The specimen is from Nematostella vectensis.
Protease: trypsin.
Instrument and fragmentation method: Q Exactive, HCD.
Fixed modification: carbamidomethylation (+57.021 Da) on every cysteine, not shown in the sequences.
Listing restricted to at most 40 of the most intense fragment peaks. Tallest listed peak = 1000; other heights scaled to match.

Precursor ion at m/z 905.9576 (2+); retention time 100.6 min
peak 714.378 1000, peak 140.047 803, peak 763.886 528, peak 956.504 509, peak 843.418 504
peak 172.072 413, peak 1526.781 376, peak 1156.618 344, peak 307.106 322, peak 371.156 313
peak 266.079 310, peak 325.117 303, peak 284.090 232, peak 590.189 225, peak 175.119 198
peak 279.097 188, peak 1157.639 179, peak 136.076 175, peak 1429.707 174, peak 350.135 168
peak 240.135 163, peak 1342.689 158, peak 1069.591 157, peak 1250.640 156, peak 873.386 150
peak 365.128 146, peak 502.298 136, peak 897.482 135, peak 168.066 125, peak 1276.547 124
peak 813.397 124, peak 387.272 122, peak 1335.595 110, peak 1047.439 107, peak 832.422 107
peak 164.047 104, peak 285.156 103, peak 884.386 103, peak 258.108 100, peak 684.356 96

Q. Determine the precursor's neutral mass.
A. Applying (m/z − 1.00728) × 2 yields 1809.901 Da.

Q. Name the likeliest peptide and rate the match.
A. GNLPSGESLLEPDDIVR
Reliability: fairly confident

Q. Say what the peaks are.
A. y6+ 714.378 | y14++ 763.886 | y8+ 956.504 | y7+ 843.418 | b2+ 172.072 | y14+ 1526.781 | y10+ 1156.618 | int PSGE 371.156 | y1+ 175.119 | y13+ 1429.707 | y12+ 1342.689 | y9+ 1069.591 | y4+ 502.298 | y3+ 387.272 | b3+ 285.156

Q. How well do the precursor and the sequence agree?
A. That is an error of -5.6 ppm, since the calculated m/z is 905.9627.

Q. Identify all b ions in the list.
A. b2 and b3.

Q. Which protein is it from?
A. Glycogen [starch] synthase (NEMVEDRAFT_v1g164483, A7RZD4), residues 401 to 417.

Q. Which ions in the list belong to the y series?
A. y1, y3, y4, y6, y7, y8, y9, y10, y12, y13 and y14.